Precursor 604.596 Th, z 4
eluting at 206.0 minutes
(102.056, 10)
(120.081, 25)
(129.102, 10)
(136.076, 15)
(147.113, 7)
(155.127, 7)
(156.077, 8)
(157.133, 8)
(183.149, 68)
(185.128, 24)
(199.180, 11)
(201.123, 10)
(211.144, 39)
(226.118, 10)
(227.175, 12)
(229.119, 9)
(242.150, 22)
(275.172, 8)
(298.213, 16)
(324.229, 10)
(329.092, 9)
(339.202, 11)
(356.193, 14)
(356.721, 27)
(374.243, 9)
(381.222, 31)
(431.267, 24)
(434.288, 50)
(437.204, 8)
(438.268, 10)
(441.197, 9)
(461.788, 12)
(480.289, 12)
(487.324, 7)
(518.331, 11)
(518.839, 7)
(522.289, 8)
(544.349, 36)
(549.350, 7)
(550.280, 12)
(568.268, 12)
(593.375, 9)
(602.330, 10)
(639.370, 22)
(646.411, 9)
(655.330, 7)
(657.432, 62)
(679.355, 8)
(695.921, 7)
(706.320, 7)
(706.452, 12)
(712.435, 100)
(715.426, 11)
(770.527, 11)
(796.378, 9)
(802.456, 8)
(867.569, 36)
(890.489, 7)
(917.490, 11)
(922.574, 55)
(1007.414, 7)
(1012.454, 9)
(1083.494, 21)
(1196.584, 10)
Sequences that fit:
1. LQNPDLDSEALLALPLPQLVQK (confidence 99%)
Matched intensity: 37% | Backbone bonds with an ion: 14 of 21 | From protein: Fatty-acid amide hydrolase 1 (FAAH, O00519) | Protein's organism: Homo sapiens | Measured neutral mass: 2414.355 Da | Residues the ladder does not order: L1-Q2, P4-D5, L6-D7, S8-E9, L12-A13, P15-L16, P17-Q18
Explained peaks:
- 102.056: E immonium
- 129.102: y1-H2O
- 147.113: y1
- 242.150: b2
- 275.172: y2
- 298.213: int(ALL)
- 324.229: int(LPL)
- 339.202: int(LPQ)
- 356.193: b3
- 356.721: y6²⁺
- 374.243: y3
- 438.268: int(PQLV)
- 441.197: int(PDLD)
- 461.788: y8²⁺
- 487.324: y4
- 518.331: y9²⁺
- 568.268: b5
- 712.435: y6
- 796.378: b7
- 922.574: y8
- 1012.454: b9
- 1083.494: b10
- 1196.584: b11

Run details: Sample from Homo sapiens. Sample conditions: material: prostate tissue, FFPE radical prostatectomy; extract: whole cell protein extract, FASP digest; method: super-SILAC spike-in, SAX fractionation, Q Exactive. Enzymatic digestion was performed using trypsin. These are HCD spectra.